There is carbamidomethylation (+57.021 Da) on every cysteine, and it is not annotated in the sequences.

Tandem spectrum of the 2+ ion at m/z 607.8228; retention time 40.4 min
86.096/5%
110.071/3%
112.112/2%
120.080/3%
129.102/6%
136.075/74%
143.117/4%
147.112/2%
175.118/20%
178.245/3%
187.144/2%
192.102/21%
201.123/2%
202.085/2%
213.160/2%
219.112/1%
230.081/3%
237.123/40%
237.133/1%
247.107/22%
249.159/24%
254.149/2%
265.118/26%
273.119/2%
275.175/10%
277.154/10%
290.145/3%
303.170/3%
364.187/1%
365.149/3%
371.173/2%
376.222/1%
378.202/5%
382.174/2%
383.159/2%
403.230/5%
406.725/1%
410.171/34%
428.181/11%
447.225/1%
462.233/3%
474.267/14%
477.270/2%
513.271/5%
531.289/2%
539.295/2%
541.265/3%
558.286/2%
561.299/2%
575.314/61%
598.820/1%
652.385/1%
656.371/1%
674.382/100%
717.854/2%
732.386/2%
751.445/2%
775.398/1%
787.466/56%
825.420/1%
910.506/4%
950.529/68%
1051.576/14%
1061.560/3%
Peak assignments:
175.118 y1 +R
290.145 y2 +D
403.230 y3 +L
474.267 y4 +A
575.314 y5 +T
674.382 y6 +V
787.466 y7 +I
950.529 y8 +Y
1051.576 y9 +T
265.118 b2 +YT
428.181 b3 +Y
541.265 b4 +I
273.119 y2-NH3
558.286 y5-NH3
656.371 y6-H2O
247.107 b2-H2O
410.171 b3-H2O
237.123 a2
513.271 a4
598.820 precursor-H2O 2+
201.123 int VT
213.160 int IV
249.159 int YI-CO
277.154 int YI
376.222 int YIV
378.202 int TYI
477.270 int TYIV
86.096 imm(L/I)
136.075 imm(Y)
What it could be:
#1 YTYIVTALDR | 0.99
Monoisotopic mass: 1213.6343 Da | Matched intensity: 85% | Cleavages seen: 9 of 9 | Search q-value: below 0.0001

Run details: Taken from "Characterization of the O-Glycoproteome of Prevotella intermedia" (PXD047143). Sampled organism(s): Prevotella intermedia ATCC 25611 = DSM 20706. Conditions of this sample: strain: ATCC 25611. Enzyme used for proteolysis: trypsin. Which instrument? Orbitrap Fusion Lumos.